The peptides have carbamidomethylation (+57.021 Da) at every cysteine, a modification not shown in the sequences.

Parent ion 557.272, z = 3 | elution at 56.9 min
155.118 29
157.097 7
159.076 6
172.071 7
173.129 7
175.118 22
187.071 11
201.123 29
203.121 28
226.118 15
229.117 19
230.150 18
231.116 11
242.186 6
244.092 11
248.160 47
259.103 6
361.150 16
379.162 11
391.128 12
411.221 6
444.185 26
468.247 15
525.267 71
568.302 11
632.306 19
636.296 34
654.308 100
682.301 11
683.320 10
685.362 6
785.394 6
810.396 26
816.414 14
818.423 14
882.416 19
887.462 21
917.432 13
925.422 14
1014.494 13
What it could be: {"IKNEM[+15.9949]LDGVEGGYTK": 0.90}
Modifications: oxidation on M5
Backbone bonds with an ion: 10 of 14
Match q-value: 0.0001
Species: Ruegeria pomeroyi
Neutral mass: 1668.794 Da
Stretches of unproven order: I1-K2, N3-M5, T14-K15
Matched peaks: 157.097 = internal GV, 159.076 = internal EG-CO, 187.071 = internal EG, 201.123 = internal LD-CO, 229.117 = internal LD, 230.150 = y2-H2O, 242.186 = b2, 244.092 = internal NE, 248.160 = y2, 379.162 = internal GGYT, 391.128 = internal NEM[+15.9949], 411.221 = y3, 468.247 = y4, 525.267 = y5, 632.306 = b5, 636.296 = y6-H2O, 654.308 = y6, 810.396 = y8, 917.432 = b8, 925.422 = y9

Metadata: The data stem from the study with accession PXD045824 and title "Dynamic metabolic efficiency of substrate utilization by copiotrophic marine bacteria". Organisms in this study: Alteromonas macleodii and Ruegeria pomeroyi DSS-3. The sample: strain: DSS-3; material: cells; medium: acetate. The peptides result from digestion with trypsin. Instrument | Orbitrap Fusion.